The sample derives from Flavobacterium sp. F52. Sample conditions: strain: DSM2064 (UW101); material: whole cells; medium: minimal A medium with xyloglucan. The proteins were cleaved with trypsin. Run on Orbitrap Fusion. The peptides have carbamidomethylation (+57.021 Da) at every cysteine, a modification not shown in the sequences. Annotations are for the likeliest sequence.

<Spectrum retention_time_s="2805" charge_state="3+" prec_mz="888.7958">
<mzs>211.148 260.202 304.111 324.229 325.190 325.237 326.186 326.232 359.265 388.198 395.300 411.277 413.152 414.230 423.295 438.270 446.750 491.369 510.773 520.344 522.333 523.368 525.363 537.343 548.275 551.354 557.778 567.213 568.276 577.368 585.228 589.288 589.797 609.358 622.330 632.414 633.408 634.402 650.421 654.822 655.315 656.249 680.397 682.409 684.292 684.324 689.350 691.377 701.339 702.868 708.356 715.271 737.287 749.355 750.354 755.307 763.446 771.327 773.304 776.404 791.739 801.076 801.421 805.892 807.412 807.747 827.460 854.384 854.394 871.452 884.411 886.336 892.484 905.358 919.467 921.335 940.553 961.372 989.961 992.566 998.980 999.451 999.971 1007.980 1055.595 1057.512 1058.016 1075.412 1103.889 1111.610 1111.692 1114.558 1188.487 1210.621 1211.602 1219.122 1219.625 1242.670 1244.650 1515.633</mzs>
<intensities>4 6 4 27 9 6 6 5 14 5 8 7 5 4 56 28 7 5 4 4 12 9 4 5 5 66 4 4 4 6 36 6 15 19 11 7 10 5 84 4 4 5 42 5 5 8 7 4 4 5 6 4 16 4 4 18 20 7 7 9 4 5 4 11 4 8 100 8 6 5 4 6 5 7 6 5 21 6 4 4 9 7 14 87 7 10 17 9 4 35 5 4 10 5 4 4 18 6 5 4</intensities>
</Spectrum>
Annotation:
  359.265 y3
  522.333 y4
  609.358 y5
  680.397 y6
  827.460 y7
  414.230 y7^2+
  940.553 y8
  1111.610 y10
  1007.980 y18^2+
  1057.512 y19^2+
  1219.122 y22^2+
  325.190 b3
  438.270 b4
  551.354 b5
  650.421 b6
  998.980 y18-H2O^2+
  1210.621 y22-NH3^2+
  632.414 b6-H2O
  304.111 DST internal
  324.229 LPI internal
  423.295 PIIV internal
  577.368 PIIVPG internal
  585.228 PGWED internal
  1058.016 y19^2+ isotope
Peptide: NLPIIVPGWEDSTMGNIFASYVIK
How sure: 0.99
Could also be: none found
Modified residues: none
Calculated mass: 2663.3669 Da
Explained intensity: 58%
Neutral mass: 2663.366 Da